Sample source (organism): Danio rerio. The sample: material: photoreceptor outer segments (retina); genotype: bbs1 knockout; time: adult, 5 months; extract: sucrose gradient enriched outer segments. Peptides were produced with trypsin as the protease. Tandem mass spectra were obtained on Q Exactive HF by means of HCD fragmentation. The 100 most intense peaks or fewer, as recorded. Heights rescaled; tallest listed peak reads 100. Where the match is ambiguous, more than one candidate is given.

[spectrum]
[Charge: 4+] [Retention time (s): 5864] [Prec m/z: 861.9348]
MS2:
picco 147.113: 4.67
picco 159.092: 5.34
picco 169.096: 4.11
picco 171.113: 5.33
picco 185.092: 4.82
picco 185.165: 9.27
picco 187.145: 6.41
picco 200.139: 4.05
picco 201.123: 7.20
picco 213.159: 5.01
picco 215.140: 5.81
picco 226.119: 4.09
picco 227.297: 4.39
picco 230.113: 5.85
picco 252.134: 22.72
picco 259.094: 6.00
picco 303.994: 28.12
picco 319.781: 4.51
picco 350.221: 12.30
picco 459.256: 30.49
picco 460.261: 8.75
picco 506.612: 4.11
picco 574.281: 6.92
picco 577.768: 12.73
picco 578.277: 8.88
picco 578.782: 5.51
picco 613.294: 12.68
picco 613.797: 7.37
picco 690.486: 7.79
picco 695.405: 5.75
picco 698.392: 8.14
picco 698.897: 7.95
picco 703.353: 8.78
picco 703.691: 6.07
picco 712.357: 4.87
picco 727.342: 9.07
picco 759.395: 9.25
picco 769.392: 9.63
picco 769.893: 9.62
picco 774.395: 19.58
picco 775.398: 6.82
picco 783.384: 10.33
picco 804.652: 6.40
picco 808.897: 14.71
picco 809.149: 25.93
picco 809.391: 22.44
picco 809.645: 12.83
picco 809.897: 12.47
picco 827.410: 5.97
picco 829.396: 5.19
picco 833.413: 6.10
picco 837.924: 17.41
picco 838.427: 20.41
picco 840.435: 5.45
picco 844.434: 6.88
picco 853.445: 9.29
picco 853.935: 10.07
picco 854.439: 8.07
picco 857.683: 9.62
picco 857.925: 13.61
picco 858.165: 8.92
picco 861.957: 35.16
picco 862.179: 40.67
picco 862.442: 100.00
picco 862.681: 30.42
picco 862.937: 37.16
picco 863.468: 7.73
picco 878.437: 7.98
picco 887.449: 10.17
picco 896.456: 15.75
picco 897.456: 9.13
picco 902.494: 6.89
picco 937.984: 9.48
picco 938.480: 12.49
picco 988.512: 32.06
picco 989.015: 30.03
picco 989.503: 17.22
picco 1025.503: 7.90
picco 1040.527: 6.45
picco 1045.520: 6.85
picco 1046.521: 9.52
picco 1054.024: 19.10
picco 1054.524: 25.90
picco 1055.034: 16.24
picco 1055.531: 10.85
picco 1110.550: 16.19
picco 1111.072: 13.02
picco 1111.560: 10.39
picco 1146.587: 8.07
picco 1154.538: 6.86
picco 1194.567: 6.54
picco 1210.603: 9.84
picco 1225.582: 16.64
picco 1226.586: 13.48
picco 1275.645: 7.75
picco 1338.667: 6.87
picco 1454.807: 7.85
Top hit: VIHDNFGIEEALMTTVHAYTATQKTVDGPSAK
P(correct): 99%
Modified residues: none
Calculated mass: 3443.7031 Da
Precursor mass error: +2.0 ppm
Explained intensity: 48%
Bonds covered: 18 of 31
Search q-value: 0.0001
Protein match: Glyceraldehyde-3-phosphate dehydrogenase 2 (gapdh-2, Q5MJ86)
Neutral mass: 3443.710 Da
Residues whose order the peaks leave open: V1-I2, D4-G7, A18-Q23, T25-V26, G28-A31
Fragment ions: 147.113 = y1+ | 171.113 = internal GI | 185.092 = internal PS | 185.165 = a2+ | 200.139 = y2-H2O+ | 201.123 = y2-NH3+ | 213.159 = b2+ | 230.113 = internal TQ | 259.094 = internal EE | 350.221 = b3+ | 459.256 = y5+ | 460.261 = y5+ M+1 | 574.281 = y6+ | 577.768 = b10++ | 613.294 = b11++ | 613.797 = b11++ M+1 | 769.392 = y15++ | 769.893 = y15++ M+1 | 774.395 = y8+ | 775.398 = y8+ M+1 | 783.384 = b7+ | 808.897 = y30++++ | 809.149 = y30++++ M+1 | 827.410 = b15-H2O++ | 829.396 = y16-NH3++ | 837.924 = y16++ | 838.427 = y16++ M+1 | 857.683 = p-NH3++++ | 878.437 = b8-H2O+ | 887.449 = y17++ | 896.456 = b8+ | 897.456 = b8+ M+1 | 902.494 = y9+ | 937.984 = y18++ | 938.480 = y18++ M+1 | 988.512 = y19++ | 989.015 = y19++ M+1 | 1025.503 = b9+ | 1045.520 = y20-NH3++ | 1054.024 = y20++ | 1054.524 = y20++ M+1 | 1055.034 = y20++ M+2 | 1055.531 = y20++ M+3 | 1110.550 = y21++ | 1154.538 = b10+ | 1210.603 = y23++ | 1225.582 = b11+ | 1226.586 = b11+ M+1 | 1338.667 = b12+